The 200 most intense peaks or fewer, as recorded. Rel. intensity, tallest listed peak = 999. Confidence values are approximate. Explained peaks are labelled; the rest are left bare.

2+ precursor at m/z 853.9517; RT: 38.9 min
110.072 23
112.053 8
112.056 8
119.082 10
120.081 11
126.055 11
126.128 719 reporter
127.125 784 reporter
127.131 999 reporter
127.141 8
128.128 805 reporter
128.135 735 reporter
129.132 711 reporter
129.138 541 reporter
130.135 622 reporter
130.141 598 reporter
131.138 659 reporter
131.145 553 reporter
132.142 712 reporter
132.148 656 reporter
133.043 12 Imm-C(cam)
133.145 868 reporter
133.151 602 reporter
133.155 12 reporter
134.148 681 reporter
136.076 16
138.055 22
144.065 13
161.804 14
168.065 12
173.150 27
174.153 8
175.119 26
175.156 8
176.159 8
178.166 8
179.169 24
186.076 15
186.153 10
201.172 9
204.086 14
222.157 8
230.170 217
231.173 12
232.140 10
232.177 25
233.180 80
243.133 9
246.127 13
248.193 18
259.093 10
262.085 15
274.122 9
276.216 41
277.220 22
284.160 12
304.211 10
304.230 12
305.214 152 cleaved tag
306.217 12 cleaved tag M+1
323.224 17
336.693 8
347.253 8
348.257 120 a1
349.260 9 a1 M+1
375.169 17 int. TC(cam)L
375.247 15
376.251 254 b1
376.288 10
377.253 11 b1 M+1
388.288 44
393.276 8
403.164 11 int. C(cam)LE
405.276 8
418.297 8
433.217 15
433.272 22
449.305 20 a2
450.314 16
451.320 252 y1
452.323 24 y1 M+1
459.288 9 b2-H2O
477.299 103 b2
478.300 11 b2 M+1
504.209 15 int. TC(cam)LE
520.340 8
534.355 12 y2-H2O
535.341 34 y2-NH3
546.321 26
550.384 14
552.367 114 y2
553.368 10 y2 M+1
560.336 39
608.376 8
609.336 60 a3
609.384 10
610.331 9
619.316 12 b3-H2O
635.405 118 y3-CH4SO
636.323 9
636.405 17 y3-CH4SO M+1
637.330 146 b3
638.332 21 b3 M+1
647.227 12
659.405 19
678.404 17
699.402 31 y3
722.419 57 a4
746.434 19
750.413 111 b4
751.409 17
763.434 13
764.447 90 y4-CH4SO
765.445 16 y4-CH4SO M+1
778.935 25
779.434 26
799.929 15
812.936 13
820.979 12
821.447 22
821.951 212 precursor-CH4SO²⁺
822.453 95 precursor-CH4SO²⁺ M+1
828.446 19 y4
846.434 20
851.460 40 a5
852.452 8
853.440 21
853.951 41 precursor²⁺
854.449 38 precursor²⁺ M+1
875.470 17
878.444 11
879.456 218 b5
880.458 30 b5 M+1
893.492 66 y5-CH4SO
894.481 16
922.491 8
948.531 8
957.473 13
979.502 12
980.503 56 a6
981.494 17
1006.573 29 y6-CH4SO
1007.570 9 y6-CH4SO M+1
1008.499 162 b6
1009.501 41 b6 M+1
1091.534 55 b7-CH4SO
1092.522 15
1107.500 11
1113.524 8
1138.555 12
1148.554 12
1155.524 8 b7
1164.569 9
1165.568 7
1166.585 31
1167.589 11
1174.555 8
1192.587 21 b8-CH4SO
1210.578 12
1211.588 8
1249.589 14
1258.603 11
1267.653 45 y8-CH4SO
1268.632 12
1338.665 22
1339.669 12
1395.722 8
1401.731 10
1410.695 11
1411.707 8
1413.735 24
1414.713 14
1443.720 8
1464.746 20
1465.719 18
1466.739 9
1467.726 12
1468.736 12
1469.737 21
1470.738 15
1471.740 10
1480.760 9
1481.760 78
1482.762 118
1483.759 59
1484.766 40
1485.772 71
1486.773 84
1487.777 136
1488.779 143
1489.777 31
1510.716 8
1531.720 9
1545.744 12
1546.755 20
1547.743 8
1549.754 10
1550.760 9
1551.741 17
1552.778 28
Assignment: (tmtpro)-ATC(cam)LEEM(ox)TK(tmtpro) (confidence 0.99)
Elemental formula: C59[13C]14H125N13[15N]4O24S2
Monoisotopic mass: 1705.8876 Da
Precursor mass error: +0.7 ppm
Matched intensity: 84%
Cleavages seen: 8 of 8
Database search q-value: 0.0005
Residues whose order the peaks leave open: none

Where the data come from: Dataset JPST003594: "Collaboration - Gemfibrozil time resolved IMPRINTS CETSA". The sample under study is from Homo sapiens. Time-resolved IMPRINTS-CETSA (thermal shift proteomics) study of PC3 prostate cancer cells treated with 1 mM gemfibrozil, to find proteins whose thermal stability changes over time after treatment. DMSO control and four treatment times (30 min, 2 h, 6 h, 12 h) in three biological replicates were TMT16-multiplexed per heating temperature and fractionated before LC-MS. PC3 cells treated with gemfibrozil or DMSO, heat-challenged at several temperatures, soluble proteins digested, TMT16 labelled and pooled per temperature, fractionated offline, analysed on a Q Exactive. Conditions of this sample: strain: PC3; fraction: 8. The protease used was trypsin. For these measurements the instrument was Q Exactive and fragmentation was done by HCD.